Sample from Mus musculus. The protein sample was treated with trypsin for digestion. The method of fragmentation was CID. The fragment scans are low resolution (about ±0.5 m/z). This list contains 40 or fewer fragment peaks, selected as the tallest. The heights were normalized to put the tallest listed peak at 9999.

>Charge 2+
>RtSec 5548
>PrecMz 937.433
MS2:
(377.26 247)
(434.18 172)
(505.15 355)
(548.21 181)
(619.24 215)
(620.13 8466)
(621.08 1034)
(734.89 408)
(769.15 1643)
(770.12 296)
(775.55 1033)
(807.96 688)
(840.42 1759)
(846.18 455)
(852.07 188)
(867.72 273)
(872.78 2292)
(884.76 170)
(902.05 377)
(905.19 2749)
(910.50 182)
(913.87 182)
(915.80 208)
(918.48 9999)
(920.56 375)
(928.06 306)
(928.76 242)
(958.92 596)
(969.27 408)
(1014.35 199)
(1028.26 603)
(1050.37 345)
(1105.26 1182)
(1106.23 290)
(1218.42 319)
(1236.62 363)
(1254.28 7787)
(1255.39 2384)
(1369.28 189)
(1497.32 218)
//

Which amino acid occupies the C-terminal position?
That is arginine (R).

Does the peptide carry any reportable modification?
Yes: a TMT 6/10/11-plex tag on the N-terminus and carbamidomethylation on C14.

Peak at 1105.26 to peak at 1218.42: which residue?
Delta = 113.16; match: leucine or isoleucine (L/I) (residue mass 113.08).

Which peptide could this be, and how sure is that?
1. [TMT6plex]-FGADPEGSDLSFSC[Carbamidomethyl]R [99%]

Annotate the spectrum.
b4 = 620.13, y11 = 1254.28, y11+i = 1255.39, y6 = 769.15, b9 = 1105.26, b4+i = 621.08, y9 = 1028.26, b6 = 846.18, b3 = 505.15, b10 = 1218.42, y6+i = 770.12, b9+i = 1106.23, y14 = 1497.32